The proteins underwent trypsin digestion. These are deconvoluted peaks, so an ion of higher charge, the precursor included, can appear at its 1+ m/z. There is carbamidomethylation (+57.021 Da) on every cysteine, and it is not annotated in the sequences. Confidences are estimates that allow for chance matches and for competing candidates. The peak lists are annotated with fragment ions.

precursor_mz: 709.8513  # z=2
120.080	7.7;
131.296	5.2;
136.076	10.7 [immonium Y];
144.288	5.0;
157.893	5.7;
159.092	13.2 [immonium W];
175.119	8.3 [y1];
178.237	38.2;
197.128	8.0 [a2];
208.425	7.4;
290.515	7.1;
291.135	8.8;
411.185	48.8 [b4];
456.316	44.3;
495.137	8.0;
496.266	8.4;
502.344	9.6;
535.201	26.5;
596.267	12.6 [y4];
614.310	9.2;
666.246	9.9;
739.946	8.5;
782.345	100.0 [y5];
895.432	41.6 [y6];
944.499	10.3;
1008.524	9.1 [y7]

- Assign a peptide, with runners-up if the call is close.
  (pyro)-QIADLLWEYER, probability 0.99

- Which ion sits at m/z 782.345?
  For m/z 782.345, the assignment is y5: the last 5 residues (WEYER), charge 1+.

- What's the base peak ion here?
  The m/z 782.345 peak is y5, meaning the last 5 residues (WEYER), charge 1+.

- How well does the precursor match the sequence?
  m/z (calc) = 709.8512; error = +0.2 ppm.